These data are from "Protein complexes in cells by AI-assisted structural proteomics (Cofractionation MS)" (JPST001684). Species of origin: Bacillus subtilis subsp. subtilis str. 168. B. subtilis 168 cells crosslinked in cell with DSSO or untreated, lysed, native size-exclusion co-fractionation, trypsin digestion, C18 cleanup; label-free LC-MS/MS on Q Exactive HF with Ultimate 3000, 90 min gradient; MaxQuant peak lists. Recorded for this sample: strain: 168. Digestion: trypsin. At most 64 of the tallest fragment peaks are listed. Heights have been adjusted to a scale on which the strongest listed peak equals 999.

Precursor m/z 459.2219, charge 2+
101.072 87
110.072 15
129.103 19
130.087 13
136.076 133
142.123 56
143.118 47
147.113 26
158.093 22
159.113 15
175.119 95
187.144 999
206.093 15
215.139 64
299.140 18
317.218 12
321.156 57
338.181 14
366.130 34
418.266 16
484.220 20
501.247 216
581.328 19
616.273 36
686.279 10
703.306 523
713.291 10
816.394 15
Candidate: TISDYYR [firm, 99%]
Modifications: none | Molecular formula: C41H60N10O14 | Monoisotopic mass: 916.4290 Da | Mass error: +0.2 ppm | Matched intensity: 86% | Bond coverage: 6 of 6 | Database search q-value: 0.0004 | Protein match: FMN reductase (NADPH) (nfrA1, P39605) | Taxon: Bacillus subtilis | Measured neutral mass: 916.429 Da | Stretches of unproven order: none
Peak identities: 136.08 is immonium Y | 158.09 is y1-NH3 | 175.12 is y1 | 187.14 is a2 | 215.14 is b2 | 321.16 is y2-NH3 | 338.18 is y2 | 366.13 is int(SDY) | 484.22 is y3-NH3 | 501.25 is y3 | 616.27 is y4 | 686.28 is y5-NH3 | 703.31 is y5 | 816.39 is y6